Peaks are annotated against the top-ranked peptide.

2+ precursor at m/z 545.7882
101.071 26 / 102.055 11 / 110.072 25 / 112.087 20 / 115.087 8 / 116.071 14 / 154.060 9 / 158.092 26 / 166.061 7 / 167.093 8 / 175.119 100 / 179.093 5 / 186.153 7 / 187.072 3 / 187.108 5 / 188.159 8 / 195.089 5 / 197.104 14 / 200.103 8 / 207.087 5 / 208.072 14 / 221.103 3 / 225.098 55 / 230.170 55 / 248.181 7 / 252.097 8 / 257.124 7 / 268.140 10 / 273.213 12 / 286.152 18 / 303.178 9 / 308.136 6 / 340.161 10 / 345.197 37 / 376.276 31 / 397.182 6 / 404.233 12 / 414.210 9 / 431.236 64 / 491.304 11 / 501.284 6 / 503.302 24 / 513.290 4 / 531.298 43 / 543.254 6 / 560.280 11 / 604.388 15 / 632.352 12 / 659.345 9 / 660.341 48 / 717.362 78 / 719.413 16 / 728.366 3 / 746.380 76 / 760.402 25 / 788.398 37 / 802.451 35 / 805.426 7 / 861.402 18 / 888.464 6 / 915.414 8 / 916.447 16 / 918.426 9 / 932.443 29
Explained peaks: y1 +R at 175.119; y2 +Q at 303.178; y4 +GA at 431.236; y5 +E at 560.280; y6 +V at 659.345; y7 +S at 746.380; b1 +(tmt)-D at 345.197; b3 +SV at 531.298; b4 +E at 660.341; b5 +G at 717.362; b6 +A at 788.398; y1-NH3 at 158.092; y2-NH3 at 286.152; y4-NH3 at 414.210; y5-NH3 at 543.254; y7-H2O at 728.366; b3-H2O at 513.290; a2 at 404.233; a3 at 503.302; a6 at 760.402; internal EG at 187.072; internal SV at 187.108; internal AQ at 200.103; internal GAQ at 257.124; imm Q at 101.071; imm E at 102.055; imm R-NH3 at 112.087; tag ion at 230.170
Proposed peptide: (tmt)-DSVEGAQR
Reliability: high, 99%
Mods: a TMT 6/10/11-plex tag on the N-terminus | Elemental formula: C41[13C]4H76N13[15N]O17 | Theoretical neutral mass: 1089.5617 Da | Matched intensity: 62% | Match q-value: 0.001 | From protein: Nucleoside diphosphate kinase, mitochondrial (NME4, O00746) | Organism: Homo sapiens

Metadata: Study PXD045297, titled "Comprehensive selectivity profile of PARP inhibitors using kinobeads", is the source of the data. The biological source of the sample is Homo sapiens. Sample conditions: material: lysate mix of HEK293, K-562, HepG2 cells and placenta; method: kinobeads pull-down, TMT labelled. The proteins had been digested by trypsin.